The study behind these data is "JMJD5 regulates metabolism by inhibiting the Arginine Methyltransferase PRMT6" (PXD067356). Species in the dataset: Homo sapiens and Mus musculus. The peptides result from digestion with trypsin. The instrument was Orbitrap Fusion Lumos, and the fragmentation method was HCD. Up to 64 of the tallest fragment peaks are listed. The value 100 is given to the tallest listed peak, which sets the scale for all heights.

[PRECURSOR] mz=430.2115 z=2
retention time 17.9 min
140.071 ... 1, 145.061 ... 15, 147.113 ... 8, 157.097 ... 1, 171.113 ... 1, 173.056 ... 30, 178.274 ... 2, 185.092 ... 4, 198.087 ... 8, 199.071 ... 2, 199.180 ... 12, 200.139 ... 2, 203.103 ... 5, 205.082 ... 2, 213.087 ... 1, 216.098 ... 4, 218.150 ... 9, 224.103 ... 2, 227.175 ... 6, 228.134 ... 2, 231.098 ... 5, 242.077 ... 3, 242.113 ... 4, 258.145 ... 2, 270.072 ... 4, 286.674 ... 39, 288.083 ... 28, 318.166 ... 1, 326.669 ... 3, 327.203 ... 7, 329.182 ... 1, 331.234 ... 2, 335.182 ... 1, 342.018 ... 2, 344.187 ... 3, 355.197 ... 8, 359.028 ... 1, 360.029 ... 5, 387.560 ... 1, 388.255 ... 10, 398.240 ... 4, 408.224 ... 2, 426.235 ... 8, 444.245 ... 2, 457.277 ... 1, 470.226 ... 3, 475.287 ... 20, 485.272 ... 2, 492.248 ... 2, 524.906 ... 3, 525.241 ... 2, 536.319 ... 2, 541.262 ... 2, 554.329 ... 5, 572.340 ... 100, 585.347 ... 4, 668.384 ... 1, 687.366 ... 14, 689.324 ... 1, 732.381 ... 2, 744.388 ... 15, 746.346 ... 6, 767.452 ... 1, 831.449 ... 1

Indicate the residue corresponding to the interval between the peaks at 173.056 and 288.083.
The residue matching the gap of 115.027 is aspartate (D), residue mass 115.027.

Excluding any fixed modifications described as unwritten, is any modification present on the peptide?
Yes, modified as follows: deamidation on N1.

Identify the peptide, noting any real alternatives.
N(+0.98)GDPSGLAK, 99%

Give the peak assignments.
a2 145.061, y1 147.113, int. PS-CO 157.097, int. GL 171.113, b2 173.056, int. PS 185.092, y2-H2O 200.139, int. DP 213.087, y2 218.150, int. PSG-H2O 224.103, int. PSG 242.113, int. SGL 258.145, b3-H2O 270.072, y6++ 286.674, b3 288.083, int. SGLA 329.182, y3 331.234, y7-H2O++ 335.182, y7++ 344.187, int. PSGL 355.197, y4 388.255, int. PSGLA 426.235, y5-H2O 457.277, y5 475.287, y6-H2O 554.329, y6 572.340, y7 687.366, y8 744.388

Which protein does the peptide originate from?
Phosphatidate phosphatase LPIN1 (LPIN1, Q14693, Homo sapiens), residues 417 to 425.

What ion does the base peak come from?
The ion observed at m/z 572.340 is y6. It represents the last 6 residues (PSGLAK), charge 1+.

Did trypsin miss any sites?
No, none.

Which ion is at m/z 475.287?
The annotation at m/z 475.287 is y5, which stands for the last 5 residues (SGLAK), charge 1+.